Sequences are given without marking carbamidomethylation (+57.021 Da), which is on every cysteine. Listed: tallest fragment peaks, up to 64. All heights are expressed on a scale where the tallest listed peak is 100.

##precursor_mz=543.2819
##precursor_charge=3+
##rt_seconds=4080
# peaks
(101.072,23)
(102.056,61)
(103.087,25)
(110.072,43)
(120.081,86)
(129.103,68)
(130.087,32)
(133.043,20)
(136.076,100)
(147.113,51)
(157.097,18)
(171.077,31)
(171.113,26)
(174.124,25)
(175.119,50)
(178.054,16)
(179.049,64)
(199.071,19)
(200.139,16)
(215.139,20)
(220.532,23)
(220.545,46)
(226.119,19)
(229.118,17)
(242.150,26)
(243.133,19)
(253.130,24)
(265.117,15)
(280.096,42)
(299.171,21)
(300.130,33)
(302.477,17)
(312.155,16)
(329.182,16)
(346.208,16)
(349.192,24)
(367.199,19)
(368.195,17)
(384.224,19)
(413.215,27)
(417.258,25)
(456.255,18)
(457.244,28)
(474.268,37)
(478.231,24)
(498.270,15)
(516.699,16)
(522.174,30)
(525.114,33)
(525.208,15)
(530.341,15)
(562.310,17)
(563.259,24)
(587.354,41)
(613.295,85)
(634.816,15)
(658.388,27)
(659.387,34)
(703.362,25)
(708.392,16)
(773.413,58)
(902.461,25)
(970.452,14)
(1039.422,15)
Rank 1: [Formyl]-NKLNDLEDALQQAK
Assignment confidence: probable, 90%
Next best: none in contention
Modifications: formylation on the N-terminus
Elemental formula: C68H114N20O26
Monoisotopic mass: 1626.8213 Da
Intensity explained: 42%
Backbone bonds with an ion: 11 of 13
Protein match: Keratin, type II cytoskeletal 1 (KRT1, P04264)
What each peak is: 136.076 -> b2 2+; 613.295 -> b5; 129.103 -> y1-H2O; 102.056 -> immonium E; 773.413 -> y7; 147.113 -> y1; 587.354 -> y5; 474.268 -> y4; 130.087 -> y1-NH3; 457.244 -> y4-NH3; 658.388 -> y6; 902.461 -> y8; 253.130 -> b2-H2O; 101.072 -> immonium Q; 384.224 -> b3; 367.199 -> b3-NH3; 456.255 -> y4-H2O; 329.182 -> y3-NH3; 200.139 -> y2-H2O; 346.208 -> y3; 498.270 -> b4; 970.452 -> b8

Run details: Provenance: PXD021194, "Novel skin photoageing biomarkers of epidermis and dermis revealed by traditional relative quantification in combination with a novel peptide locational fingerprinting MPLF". The origin of the sample is Homo sapiens. Experimental condition: material: skin epidermis. Digested with trypsin. Instrument: Q Exactive; fragmentation: HCD.